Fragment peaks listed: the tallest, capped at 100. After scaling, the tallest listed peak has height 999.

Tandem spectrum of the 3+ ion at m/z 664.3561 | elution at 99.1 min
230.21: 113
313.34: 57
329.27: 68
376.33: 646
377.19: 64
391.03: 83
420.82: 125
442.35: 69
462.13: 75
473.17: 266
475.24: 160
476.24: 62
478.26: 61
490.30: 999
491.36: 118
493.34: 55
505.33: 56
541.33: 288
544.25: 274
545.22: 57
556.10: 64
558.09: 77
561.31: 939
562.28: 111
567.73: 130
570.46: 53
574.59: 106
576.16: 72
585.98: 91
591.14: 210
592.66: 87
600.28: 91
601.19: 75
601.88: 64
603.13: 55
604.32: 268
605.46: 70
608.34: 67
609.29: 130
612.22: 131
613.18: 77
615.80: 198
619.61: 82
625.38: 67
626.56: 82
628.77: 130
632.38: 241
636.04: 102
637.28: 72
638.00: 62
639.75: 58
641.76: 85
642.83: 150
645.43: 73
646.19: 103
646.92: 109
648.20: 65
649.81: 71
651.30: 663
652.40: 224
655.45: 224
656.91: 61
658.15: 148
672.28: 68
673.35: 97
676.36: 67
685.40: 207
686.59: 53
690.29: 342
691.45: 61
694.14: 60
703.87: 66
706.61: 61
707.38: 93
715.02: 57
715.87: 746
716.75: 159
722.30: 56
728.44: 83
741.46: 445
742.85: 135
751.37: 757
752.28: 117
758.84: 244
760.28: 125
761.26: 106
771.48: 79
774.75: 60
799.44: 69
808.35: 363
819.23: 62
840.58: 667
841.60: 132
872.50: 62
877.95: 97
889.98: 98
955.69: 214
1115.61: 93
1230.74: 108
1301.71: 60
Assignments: b1 = 329.27; y1 = 376.33; y1 13C = 377.19; b2 = 442.35; b7++ = 478.26; y2 = 490.30; y2 13C = 491.36; b3 = 541.33; y3-NH3 = 544.25; y3-NH3 13C = 545.22; y3 = 561.31; y3 13C = 562.28; y8++ = 576.16; b4 = 612.22; b9++ = 615.80; b10++ = 651.30; y4-NH3 = 673.35; y4 or y10++ = 690.29; b11++ = 715.87; b5 = 741.46; b12++ = 751.37; b13++ = 808.35; b6 = 840.58; b6 13C = 841.60; b7 = 955.69; b8 = 1115.61; b9 = 1230.74; b10 = 1301.71
First choice: [TMT6plex]-VIVAEVDC[Carbamidomethyl]DAEANK[TMT6plex]
Match confidence: 99%
Alternative assignments: -
Elemental formula: C79[13C]8H145N19[15N]2O29S
Matched intensity: 55%
Bond coverage: 13 of 13
Species: Paratrimastix pyriformis
Residues whose order the peaks leave open: none

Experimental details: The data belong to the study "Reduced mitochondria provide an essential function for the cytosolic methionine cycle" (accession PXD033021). Taxonomy: Paratrimastix pyriformis. The protein sample was treated with trypsin for digestion. Fragmentation was carried out by CID, with Orbitrap Fusion as the instrument. Fragment masses are of low resolution, good to about 0.5 m/z.